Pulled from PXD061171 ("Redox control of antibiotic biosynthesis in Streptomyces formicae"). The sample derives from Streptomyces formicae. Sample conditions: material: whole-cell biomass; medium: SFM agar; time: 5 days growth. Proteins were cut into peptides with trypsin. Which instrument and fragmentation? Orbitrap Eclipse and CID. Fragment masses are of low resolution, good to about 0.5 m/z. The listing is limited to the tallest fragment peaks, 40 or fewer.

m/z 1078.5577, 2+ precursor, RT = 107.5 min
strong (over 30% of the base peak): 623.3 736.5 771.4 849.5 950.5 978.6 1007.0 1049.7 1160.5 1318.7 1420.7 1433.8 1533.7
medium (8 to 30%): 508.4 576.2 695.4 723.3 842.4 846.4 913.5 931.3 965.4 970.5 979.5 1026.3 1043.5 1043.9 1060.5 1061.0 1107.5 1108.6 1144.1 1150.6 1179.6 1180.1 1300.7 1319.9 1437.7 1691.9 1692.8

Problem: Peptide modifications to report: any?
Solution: Yes - acetylation on the N-terminus and a TMTpro tag on K17.

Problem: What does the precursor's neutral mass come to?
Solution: The neutral mass is 2155.101 Da, from (m/z − 1.00728) × 2.

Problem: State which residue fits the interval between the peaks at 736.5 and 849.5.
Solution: Observed difference: 113.0. Matching residue: leucine or isoleucine (L/I). Residue mass: 113.1.

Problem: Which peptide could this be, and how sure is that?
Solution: [+42.0106]-TLFDGFDPATAELLDGK[+304.2071]
How sure: almost certain

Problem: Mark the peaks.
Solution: 1318.7 [y10], 1433.8 [y11], 978.6 [y6], 1160.5 [b11-H2O], 1049.7 [y7], 1533.7 [b14], 849.5 [y5], 1420.7 [b13], 1007.0 [y16²⁺], 623.3 [y3], 736.5 [y4], 950.5 [y15²⁺], 723.3 [b6], 1150.6 [y8], 576.2 [b5], 508.4 [y2], 1300.7 [y10-H2O], 695.4 [a6], 1319.9 [y10 M+1], 1107.5 [b10], 1108.6 [b10 M+1], 979.5 [y6 M+1]

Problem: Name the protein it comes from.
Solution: Putative oxidoreductase (KY5_6139, A0A291QI11), residues 2 to 18.

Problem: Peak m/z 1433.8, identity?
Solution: The peak at m/z 1433.8 is y11: the last 11 residues (DPATAELLDGK), charge 1+.

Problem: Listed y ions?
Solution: y2, y3, y4, y5, y6, y7, y8, y10, y11, y15 and y16.

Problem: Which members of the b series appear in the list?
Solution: b5, b6, b10, b13 and b14.